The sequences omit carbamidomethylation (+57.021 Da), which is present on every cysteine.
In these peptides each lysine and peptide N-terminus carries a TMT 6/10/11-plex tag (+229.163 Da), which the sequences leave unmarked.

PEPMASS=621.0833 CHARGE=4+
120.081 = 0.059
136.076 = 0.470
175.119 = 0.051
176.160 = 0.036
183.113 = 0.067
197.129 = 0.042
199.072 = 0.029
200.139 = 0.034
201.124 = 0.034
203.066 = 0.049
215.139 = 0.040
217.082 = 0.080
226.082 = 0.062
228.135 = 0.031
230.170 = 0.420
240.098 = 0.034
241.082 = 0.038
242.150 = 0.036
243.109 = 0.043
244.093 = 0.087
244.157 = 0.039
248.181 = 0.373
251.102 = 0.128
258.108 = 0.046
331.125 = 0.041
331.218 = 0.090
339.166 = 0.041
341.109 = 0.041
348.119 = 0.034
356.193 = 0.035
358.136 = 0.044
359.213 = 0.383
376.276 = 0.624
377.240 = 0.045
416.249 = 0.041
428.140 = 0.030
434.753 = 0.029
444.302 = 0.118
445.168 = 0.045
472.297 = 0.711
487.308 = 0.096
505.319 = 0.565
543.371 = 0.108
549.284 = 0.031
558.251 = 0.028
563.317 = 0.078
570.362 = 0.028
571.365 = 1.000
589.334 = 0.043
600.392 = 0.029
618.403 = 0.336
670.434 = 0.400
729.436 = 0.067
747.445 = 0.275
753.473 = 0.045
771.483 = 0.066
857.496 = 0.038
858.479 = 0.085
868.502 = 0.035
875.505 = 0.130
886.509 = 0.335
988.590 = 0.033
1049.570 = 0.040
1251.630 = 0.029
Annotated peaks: 376.28: y(1), 505.32: y(2), 618.40: y(3), 747.45: y(4), 875.51: y(5), 988.59: y(6), 359.21: b(1), 472.30: b(2), 571.37: b(3), 670.43: b(4), 771.48: b(5), 886.51: b(6), 1049.57: b(7), 1251.63: b(9), 487.31: y(2)-H2O, 244.16: y(2)-H2O++, 600.39: y(3)-H2O, 729.44: y(4)-H2O, 857.50: y(5)-H2O, 858.48: y(5)-NH3, 753.47: b(5)-H2O, 868.50: b(6)-H2O, 331.22: a(1), 444.30: a(2), 543.37: a(3), 183.11: internal-VT-H2O, 199.07: internal-TD-H2O, 200.14: internal-NL-CO, 201.12: internal-VT, 203.07: internal-SD, 217.08: internal-TD, 228.14: internal-NL, 240.10: internal-QE-H2O, 242.15: internal-LQ, 243.11: internal-QN, 244.09: internal-DQ, 251.10: internal-YS, 258.11: internal-QE, 331.13: internal-SDQ, 356.19: internal-QNL, 358.14: internal-DQN, 445.17: internal-SDQN, 136.08: Imm-Y, 230.17: whole tag
Interpretation: EIVVTDYSDQNLQELEK
Certainty: 0.99
Precursor error: -0.4 ppm
Bonds covered: 14 of 16
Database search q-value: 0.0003
Protein's organism: Homo sapiens
Measured neutral mass: 2480.304 Da

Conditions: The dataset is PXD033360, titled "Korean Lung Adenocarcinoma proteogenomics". This one is from Homo sapiens. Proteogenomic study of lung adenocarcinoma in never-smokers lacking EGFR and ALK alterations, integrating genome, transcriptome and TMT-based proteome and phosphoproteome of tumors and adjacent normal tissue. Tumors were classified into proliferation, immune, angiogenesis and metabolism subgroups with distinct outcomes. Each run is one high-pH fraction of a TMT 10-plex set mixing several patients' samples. Experimental condition: material: lung tissue; clinical group: never-smoker lung adenocarcinoma without EGFR or ALK alteration; extract: tryptic peptides, high-pH reversed-phase fraction, global proteome; fraction: 19. The peptides come from proteins digested with trypsin. Instrument: Q Exactive; fragmentation: HCD.